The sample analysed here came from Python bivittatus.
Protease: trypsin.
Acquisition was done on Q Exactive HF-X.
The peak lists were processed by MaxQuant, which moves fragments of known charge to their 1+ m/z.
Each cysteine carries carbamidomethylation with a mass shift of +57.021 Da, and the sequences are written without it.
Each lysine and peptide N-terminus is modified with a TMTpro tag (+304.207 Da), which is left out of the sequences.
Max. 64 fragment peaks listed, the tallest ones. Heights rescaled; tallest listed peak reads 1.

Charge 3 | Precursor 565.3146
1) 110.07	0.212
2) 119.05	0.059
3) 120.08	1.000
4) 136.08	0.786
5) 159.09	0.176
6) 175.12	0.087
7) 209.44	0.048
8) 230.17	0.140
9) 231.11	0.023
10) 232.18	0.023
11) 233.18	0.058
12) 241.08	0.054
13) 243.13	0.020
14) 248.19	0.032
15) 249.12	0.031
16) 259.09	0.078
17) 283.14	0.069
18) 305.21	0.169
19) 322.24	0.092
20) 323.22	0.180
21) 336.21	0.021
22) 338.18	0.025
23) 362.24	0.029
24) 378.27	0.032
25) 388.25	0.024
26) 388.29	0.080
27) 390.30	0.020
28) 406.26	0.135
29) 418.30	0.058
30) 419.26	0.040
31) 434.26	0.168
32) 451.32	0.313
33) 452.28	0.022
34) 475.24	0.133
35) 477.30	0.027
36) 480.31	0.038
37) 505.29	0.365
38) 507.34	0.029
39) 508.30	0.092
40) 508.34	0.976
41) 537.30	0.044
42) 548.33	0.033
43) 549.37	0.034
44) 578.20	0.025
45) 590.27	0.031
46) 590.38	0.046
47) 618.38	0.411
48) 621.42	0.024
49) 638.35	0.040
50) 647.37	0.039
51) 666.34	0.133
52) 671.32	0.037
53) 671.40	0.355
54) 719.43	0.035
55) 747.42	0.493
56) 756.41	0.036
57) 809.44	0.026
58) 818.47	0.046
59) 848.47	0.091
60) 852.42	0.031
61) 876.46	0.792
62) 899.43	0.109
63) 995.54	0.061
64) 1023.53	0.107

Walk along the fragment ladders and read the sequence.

Precursor m/z = 565.3146, charge = 3+, neutral mass = 1692.922 Da.

y ladder from the C-terminus, baseline water + proton = 19.018:
y1 451.32: +432.30 = K(+304.21)
y2 508.34: +57.02 = G
y3 671.40: +163.06 = Y
y4 818.47: +147.07 = F
The whole peptide (MH+) lies 875.46 above the last y ion, matching residues left unassigned

b series, N-terminal end first, starting from the mass of a proton (1.007):
b1 434.26: +433.25 = E with the terminal +304.21
b2 505.29: +71.03 = A
b3 618.38: +113.09 = L/I
b4 747.42: +129.04 = E
b5 876.46: +129.04 = E
b6 1023.53: +147.07 = F
Subtract the last b ion from the whole peptide (MH+, less water): 652.39 = residues left unassigned

The peptide matched here is EALEEFYGK; its mass is calculated as 1692.922 Da. The masses do not tell L from I, so that choice is not read from the ladders.

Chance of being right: 0.99
Matched peaks:
120.08: imm. F
136.08: imm. Y
241.08: internal-EE-H2O
243.13: internal-LE
259.09: internal-EE
305.21: cleaved tag
336.21: y3^2+
406.26: a1
434.26: b1
451.32: y1
477.30: a2
505.29: b2
508.34: y2
590.38: a3
618.38: b3
671.40: y3
719.43: a4
747.42: b4
818.47: y4
848.47: a5
876.46: b5
995.54: a6
1023.53: b6